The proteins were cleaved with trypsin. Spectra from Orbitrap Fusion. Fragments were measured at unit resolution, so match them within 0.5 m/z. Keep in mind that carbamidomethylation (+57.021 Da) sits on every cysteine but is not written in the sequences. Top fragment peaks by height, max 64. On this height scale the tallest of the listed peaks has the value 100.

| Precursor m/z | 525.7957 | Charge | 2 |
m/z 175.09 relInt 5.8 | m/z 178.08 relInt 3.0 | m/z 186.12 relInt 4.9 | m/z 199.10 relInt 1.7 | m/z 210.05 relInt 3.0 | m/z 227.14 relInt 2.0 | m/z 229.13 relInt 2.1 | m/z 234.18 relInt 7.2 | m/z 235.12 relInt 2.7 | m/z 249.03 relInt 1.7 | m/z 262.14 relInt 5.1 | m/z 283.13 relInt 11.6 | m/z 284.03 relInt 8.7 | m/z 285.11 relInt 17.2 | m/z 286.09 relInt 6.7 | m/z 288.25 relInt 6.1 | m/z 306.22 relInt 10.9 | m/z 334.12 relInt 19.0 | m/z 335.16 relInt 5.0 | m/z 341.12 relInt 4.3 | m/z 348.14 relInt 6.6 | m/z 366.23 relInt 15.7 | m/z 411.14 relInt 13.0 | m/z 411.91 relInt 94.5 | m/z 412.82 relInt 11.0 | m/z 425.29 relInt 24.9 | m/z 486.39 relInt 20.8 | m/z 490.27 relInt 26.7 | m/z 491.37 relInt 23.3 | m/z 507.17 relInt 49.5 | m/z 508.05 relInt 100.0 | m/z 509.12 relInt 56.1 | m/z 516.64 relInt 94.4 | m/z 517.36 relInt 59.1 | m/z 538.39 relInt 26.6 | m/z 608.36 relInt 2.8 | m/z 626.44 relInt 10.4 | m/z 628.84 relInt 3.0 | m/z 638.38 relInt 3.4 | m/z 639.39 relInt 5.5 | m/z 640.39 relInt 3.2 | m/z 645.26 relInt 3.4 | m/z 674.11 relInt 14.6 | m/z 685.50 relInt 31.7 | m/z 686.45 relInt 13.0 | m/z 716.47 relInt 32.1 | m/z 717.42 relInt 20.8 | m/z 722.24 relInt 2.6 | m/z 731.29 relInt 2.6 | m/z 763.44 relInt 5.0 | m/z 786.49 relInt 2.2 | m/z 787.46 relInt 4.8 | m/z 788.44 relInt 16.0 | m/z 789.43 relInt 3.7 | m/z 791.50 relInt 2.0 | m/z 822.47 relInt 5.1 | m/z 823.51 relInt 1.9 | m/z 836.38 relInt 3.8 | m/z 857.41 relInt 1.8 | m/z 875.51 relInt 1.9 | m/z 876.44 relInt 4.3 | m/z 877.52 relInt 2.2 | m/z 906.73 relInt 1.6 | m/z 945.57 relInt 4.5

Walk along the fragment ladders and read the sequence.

The 2+ precursor ion, m/z 525.7957, has neutral mass 1049.577 Da.

Stepping through the y ions from the C-terminus, beginning from water plus a proton (19.018):
y1 175.09: +156.07 = R
y2 288.25: +113.16 = L/I
y3 425.29: +137.04 = H
y4 538.39: +113.10 = L/I
y5 685.50: +147.11 = F
y6 822.47: +136.97 = H
Last y ion to MH+: 228.11 = tentatively D + L/I, or E + V, or M + P, or N + N, order unknown

b series, read from the N-terminus, starting from a proton (1.007):
b2 229.13: +228.12 = tentatively D + L/I, or E + V, or M + P, or N + N, order unknown
b3 366.23: +137.10 = H
b5 626.44: +260.21 = tentatively E + M, or F + L/I, or L/I + M(+15.99), or P + Y, order unknown
b6 763.44: +137.00 = H
b7 876.44: +113.00 = L/I
MH+ less water exceeds the last b ion by 156.13, corresponding to R

Result: (228.12 Da)HFLHLR, incomplete where a mass is shown. Leu and Ile weigh the same, so both are written L.

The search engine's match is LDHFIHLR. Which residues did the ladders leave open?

LD weighs 228.111, for the gap of 228.12.
Calculated mass 1049.577 Da; observed 1049.577 Da.

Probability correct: 0.99
What each peak is: {"411.91": "y6++", "516.64": "precursor-H2O++", "685.50": "y5", "538.39": "y4", "425.29": "y3", "366.23": "b3", "686.45": "y5 isotope", "626.44": "b5", "348.14": "b3-H2O", "288.25": "y2", "175.09": "y1", "822.47": "y6", "763.44": "b6", "876.44": "b7", "608.36": "b5-H2O", "877.52": "b7 isotope", "229.13": "b2", "823.51": "y6 isotope"}